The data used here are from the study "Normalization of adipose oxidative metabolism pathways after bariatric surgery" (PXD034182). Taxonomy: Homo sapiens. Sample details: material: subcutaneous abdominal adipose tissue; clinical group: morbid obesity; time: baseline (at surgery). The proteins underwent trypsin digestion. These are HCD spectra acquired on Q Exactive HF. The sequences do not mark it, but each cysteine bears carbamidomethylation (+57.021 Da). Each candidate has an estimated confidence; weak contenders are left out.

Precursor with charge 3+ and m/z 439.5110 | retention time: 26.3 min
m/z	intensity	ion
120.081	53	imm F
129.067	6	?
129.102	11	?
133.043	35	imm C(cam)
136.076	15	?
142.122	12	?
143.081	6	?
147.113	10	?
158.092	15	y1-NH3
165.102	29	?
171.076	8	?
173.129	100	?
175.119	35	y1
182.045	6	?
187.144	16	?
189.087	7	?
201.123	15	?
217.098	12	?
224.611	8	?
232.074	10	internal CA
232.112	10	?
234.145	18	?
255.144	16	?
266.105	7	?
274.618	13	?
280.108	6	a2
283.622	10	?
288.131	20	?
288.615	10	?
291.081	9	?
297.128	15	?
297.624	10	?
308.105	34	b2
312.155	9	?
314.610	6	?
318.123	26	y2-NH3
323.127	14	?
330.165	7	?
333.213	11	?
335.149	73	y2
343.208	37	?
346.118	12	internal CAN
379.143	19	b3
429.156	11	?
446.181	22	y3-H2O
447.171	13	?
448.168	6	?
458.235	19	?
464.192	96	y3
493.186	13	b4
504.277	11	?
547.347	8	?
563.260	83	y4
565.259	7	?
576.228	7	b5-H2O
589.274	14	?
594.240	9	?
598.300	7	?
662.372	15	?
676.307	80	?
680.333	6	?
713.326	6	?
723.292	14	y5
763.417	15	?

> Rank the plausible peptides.
FCANTCVECR 99%

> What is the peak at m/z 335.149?
The peak at m/z 335.149 is assigned to y2, which represents the last 2 residues (CR), charge 1+.

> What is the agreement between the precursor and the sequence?
We calculate m/z 439.5109, so the error is +0.3 ppm.

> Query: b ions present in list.
b2, b3 and b4.

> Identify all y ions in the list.
y1, y2, y3, y4 and y5.